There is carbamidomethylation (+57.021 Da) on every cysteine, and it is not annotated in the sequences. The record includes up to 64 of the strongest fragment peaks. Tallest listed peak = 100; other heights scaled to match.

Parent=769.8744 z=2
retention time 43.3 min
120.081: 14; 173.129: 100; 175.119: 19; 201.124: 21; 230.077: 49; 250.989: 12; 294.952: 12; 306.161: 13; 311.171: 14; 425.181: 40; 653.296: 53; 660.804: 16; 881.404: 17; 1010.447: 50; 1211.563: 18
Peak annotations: 173.13 -> a2, 653.30 -> y5, 1010.45 -> y8, 425.18 -> y3, 201.12 -> b2, 175.12 -> y1, 881.40 -> y7, 660.80 -> y11-H2O^2+, 311.17 -> b3-H2O
ID: TVQSLEIDLDSM[Dioxidation]R - 80%
Observed mass: 1537.734 Da

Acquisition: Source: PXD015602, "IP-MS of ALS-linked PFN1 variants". The origin of the sample is Homo sapiens. The sample: extract: immunoprecipitation of PFN1. The digest was prepared with trypsin. Fragment spectra were generated by HCD and measured on Q Exactive.